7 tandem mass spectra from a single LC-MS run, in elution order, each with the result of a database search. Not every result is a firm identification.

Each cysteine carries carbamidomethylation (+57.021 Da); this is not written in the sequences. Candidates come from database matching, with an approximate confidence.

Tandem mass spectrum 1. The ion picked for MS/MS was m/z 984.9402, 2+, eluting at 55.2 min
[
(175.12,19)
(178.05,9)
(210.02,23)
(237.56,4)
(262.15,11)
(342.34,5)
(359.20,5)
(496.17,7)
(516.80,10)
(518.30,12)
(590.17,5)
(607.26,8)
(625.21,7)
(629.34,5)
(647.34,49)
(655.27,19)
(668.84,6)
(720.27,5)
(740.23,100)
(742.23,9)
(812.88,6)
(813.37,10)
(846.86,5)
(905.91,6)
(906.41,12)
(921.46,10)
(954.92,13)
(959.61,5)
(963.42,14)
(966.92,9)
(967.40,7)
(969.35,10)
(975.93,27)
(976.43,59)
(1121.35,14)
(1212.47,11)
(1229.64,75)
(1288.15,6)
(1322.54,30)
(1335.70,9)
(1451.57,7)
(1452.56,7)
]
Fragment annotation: y1 +R 175.12; y2 +S 262.15; y4 +QK 518.30; y5 +E 647.34; y11 1229.64; b5 496.17; b6 +E 625.21; b7 +D 740.23; b13 1322.54; b14 +E 1451.57; p-H2O++ 975.93; p-NH3++ 976.43
Top candidate: SAGEEEDGPVLTDEQKSR + a sodium ion in place of a proton (+21.982 Da) (site open)
Probability: 40%

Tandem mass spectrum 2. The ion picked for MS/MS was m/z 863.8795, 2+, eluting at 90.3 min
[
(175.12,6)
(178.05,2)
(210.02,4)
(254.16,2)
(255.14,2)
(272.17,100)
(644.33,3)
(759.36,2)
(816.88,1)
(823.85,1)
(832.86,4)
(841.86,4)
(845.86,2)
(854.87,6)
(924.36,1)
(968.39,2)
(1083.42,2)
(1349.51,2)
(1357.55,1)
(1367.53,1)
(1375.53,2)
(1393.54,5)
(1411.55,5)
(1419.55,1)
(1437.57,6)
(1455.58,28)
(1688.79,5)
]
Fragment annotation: y1 +R 175.12; y2 +P 272.17; y6 644.33; y7 +D 759.36; b9 968.39; b10 +D 1083.42; b14 1455.58; y2-H2O 254.16; y2-NH3 255.14; b14-H2O 1437.57; p-H2O++ 854.87
Top candidate: ELAETIASDDGTVDPR plus a calcium ion in place of two protons (+37.947 Da), site not determined
Probability: 40%

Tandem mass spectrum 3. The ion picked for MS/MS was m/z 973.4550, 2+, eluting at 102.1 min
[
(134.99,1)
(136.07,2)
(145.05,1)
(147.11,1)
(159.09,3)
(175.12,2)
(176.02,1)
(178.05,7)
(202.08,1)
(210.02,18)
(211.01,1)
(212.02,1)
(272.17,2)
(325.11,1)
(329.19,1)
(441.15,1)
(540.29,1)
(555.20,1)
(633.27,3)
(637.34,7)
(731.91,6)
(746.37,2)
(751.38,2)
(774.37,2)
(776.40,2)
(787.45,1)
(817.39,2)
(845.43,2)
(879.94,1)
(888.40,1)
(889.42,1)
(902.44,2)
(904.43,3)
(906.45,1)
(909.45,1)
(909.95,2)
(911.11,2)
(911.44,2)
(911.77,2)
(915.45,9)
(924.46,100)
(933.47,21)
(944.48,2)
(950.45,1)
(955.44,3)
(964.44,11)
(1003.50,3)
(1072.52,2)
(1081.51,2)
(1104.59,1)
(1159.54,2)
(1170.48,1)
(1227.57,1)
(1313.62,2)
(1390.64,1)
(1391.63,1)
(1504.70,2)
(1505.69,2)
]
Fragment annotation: y1 +R 175.12; y2 +P 272.17; y3 +G 329.19; y6 +GSC 633.27; y7 +L 746.37; y8 +A 817.39; y9 +S 904.43; y10 +V 1003.50; y11 +S(+79.97) 1170.48; y17++ 888.40; b8 776.40; b13 1313.62; y11-H3PO4 1072.52; b9-H3PO4 845.43; b10-H3PO4 944.48; p-H3PO4++ 924.46; p-H2O++ 964.44
Top candidate: GLTGFGSRS(+79.97)VSALGSCGPR
Probability: 95%
Calculated mass: 1944.8877 Da; Error: +4.0 ppm; Share of listed intensity explained: 53%; Residues whose order the peaks leave open: G1-L2, T3-R8, G14-C16

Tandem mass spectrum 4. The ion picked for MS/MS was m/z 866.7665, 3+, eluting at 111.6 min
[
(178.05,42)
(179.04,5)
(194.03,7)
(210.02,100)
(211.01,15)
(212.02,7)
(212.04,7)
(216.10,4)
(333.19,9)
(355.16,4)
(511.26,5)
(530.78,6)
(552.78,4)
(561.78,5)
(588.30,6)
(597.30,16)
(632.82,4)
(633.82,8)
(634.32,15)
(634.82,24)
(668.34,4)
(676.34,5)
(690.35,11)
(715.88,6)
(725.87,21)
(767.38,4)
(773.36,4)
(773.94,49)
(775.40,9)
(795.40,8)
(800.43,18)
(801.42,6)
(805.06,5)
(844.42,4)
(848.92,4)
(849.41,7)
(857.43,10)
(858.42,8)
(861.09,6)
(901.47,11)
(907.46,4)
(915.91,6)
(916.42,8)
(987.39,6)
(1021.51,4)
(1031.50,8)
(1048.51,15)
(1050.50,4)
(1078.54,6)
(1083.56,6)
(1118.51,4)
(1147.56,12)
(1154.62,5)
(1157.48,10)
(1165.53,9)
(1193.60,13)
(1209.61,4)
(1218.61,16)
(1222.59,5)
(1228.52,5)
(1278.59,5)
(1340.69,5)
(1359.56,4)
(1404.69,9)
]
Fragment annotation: y2 +WK 333.19; y6 800.43; y7 +T 901.47; y8 +M(+15.99) 1048.51; y9 +V 1147.56; y10 +A 1218.61; y11 +W 1404.69; b9 907.46; b10 +N 1021.51; b10++ 511.26; b11++ +T 561.78; b12 +A 1193.60; b12++ 597.30; b13++ +W 690.35; b14++ +A 725.87; b15++ +V 775.40; b16++ +M(+15.99) 848.92; y8-NH3 1031.50; y10-CH4SO 1154.62; y11-CH4SO 1340.69; b11-H2O++ 552.78; b12-H2O++ 588.30; int(PQE) 355.16
Top candidate: KNRPPGAADNTAWAVM(+15.99)TPQELWK at M+1
Probability: 90%
Calculated mass: 2596.2856 Da; Share of listed intensity explained: 32%; Residues whose order the peaks leave open: K1-D9, P18-L21, W22-K23

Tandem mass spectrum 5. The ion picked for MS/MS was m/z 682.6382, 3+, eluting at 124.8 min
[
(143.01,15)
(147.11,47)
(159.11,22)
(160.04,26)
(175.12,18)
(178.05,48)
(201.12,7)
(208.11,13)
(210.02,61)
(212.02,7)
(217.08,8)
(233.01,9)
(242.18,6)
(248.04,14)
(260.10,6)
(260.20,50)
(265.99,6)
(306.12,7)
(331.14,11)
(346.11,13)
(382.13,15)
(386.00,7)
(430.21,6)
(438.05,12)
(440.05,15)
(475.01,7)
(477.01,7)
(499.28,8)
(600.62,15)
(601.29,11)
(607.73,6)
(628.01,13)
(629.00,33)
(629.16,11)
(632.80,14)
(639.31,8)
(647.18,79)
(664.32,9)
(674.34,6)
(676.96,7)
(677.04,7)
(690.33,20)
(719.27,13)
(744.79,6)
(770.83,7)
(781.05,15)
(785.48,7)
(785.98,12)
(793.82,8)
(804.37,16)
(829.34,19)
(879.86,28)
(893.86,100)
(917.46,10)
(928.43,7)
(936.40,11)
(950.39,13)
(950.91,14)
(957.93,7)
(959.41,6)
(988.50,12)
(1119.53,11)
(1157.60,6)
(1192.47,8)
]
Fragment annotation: none made
Top candidate: no confident match

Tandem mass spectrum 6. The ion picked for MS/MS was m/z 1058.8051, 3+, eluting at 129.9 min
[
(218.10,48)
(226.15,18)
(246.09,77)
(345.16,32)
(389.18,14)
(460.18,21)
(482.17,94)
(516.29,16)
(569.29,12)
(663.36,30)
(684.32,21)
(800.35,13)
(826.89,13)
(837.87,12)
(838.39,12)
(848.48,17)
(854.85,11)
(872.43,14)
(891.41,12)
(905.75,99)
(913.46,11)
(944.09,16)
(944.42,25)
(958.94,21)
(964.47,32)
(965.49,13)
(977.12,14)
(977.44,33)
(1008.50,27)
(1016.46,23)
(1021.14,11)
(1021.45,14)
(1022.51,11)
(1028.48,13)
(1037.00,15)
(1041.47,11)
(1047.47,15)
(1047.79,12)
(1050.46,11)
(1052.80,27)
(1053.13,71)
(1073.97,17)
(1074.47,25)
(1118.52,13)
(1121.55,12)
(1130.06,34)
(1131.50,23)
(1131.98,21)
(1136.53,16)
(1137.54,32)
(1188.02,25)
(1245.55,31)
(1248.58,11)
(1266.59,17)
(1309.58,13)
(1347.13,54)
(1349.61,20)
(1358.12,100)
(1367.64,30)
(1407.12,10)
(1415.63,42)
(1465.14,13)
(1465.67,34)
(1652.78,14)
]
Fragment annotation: none made
Top candidate: unassigned

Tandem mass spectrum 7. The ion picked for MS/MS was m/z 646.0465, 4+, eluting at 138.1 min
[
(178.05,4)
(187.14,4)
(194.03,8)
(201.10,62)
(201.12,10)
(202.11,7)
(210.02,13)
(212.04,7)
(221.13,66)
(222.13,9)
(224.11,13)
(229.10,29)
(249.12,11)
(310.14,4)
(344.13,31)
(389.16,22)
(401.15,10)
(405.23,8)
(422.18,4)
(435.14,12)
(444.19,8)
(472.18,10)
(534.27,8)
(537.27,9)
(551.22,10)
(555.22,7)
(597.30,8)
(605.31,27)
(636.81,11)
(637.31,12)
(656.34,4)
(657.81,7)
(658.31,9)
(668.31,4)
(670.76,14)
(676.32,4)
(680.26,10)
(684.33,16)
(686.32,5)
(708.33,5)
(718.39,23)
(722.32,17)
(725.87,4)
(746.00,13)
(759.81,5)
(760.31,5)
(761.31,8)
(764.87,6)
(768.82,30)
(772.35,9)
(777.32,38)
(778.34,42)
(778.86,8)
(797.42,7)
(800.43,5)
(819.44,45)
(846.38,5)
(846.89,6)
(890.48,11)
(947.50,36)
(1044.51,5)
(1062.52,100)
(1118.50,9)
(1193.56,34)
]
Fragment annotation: y3 +CSR 422.18; y4 +E 551.22; y5 +E 680.26; y6 +P 777.32; y6++ 389.16; y11++ 670.76; y13++ +PV 768.82; y19++ 1118.50; b2 +TF 249.12; y13-H2O++ 759.81; y13-NH3++ 760.31; a2 221.13; int(PPD) 310.14; int(PPDLN) 537.27; int(PPDLNF) 684.33
Top candidate: TFPPDLNFLPVPGEELPEECSR + a calcium ion in place of two protons (+37.947 Da) (site open)
Probability: 40%

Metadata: The study covers Homo sapiens and Mus musculus. The protease used was trypsin. Spectrometer: Q Exactive.